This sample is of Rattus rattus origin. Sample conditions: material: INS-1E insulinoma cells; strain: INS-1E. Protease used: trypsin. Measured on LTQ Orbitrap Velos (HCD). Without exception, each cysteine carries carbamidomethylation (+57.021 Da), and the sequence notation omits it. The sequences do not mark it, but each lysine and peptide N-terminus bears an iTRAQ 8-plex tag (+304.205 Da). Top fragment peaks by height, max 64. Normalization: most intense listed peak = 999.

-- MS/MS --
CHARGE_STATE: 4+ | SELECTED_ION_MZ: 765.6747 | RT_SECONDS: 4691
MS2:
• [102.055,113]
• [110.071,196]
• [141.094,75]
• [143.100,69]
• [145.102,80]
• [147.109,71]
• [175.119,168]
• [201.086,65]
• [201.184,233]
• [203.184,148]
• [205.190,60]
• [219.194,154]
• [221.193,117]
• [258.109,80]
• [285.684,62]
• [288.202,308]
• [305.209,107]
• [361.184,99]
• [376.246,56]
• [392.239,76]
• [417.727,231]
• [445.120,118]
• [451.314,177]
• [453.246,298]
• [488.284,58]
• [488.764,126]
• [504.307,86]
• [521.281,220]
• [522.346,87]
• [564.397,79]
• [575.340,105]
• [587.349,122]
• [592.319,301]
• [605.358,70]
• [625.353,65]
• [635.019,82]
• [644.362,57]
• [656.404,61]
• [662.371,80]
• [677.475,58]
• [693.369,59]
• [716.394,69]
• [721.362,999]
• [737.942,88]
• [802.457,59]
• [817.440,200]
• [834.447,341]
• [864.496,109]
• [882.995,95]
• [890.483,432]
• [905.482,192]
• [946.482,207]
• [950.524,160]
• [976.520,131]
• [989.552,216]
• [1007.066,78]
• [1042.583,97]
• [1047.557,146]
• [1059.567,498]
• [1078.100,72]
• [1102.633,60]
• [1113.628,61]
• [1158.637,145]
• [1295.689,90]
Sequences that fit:
1. SEAELAAALGDKHVLETEVAELR, high, 99%
Modified residues: only the fixed ones
Elemental formula: C119[13C]14H223N35[15N]2O44
Calculated mass: 3058.6760 Da
Precursor neutral mass: 3058.670 Da
Order taken from the database: G10-D11, A20-E21
What each peak is:
721.362 → b4
1059.567 → y9
834.447 → b5
288.202 → y2
592.319 → b3
521.281 → b2
946.482 → y8
817.440 → y7
110.071 → imm H
905.482 → b6
175.119 → y1
950.524 → y14^2+
1047.557 → b8
1158.637 → y10
976.520 → b7
587.349 → y5
102.055 → imm E
864.496 → y12^2+
305.209 → intact tag
1042.583 → y16^2+
882.995 → b12^2+
1295.689 → y11
1007.066 → y15^2+
392.239 → b1
1078.100 → y17^2+
605.358 → internal GDK
716.394 → y6
201.086 → internal EA
1113.628 → y18^2+
693.369 → a4
488.284 → y4